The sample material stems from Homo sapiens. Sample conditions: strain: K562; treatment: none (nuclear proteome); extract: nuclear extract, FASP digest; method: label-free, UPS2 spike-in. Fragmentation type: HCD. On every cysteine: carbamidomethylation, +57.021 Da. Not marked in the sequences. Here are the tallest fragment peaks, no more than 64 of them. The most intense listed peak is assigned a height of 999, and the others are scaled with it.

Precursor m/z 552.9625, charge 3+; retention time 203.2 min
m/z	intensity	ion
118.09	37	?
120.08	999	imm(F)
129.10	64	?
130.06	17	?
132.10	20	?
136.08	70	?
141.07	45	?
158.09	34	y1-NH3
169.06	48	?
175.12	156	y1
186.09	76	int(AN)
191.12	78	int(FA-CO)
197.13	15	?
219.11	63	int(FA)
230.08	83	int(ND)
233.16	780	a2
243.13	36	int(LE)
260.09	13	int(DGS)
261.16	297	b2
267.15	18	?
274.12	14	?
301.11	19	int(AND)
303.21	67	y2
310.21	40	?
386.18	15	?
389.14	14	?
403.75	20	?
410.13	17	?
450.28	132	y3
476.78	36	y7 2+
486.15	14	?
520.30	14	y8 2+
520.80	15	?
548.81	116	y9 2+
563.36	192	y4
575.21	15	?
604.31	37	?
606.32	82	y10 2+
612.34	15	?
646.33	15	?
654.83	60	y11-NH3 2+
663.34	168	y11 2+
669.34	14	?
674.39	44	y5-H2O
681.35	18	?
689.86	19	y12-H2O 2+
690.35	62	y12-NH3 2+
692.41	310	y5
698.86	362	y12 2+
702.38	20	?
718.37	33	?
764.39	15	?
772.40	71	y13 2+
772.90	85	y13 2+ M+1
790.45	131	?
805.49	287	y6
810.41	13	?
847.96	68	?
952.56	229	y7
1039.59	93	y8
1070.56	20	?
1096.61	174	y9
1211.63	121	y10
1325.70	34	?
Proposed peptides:
1) LFANDGSFLELFKR (confidence 99%)
Chemical formula: C78H117N19O21
Calculated mass: 1655.8671 Da
Mass error: -0.9 ppm
Explained intensity: 85%
Protein match: Telomerase RNA component interacting RNase (TRIR, Q9BQ61)
Residues the ladder does not order: none